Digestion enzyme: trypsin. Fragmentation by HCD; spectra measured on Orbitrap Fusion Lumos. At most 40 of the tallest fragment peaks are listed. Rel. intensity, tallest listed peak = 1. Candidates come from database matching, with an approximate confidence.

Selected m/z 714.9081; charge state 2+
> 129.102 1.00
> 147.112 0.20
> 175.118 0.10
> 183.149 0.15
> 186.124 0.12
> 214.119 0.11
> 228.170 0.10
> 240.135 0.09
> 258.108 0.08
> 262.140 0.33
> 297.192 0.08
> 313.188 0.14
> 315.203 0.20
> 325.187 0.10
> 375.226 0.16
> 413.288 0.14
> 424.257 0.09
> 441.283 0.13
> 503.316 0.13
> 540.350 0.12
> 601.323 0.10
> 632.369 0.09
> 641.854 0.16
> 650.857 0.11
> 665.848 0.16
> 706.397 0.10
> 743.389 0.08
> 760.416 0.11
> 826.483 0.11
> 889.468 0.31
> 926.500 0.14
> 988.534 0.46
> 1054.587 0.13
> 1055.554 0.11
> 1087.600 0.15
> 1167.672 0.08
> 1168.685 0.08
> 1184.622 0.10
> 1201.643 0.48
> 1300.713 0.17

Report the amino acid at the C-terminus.
Lysine, symbol K.

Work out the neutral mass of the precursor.
Result 1427.802 Da; calc: (m/z − 1.00728) × 2.

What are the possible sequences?
1. KVNVVEQEKIDK (0.99)

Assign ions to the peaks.
129.10 y1-18, 147.11 y1, 186.12 internal-VN-28, 214.12 internal-VN, 228.17 b2, 258.11 internal-EQ, 262.14 y2, 313.19 internal-VNV, 325.19 b3-17, 375.23 y3, 413.29 a4, 424.26 b4-17, 441.28 b4, 503.32 y4, 540.35 b5, 601.32 y10(2+), 632.37 y5, 641.85 b11(2+), 650.86 y11(2+), 706.40 parent-17(2+), 743.39 y6-17, 760.42 y6, 889.47 y7, 926.50 b8, 988.53 y8, 1054.59 b9, 1087.60 y9, 1167.67 b10, 1168.69 b10 iso1, 1184.62 y10-17, 1201.64 y10, 1300.71 y11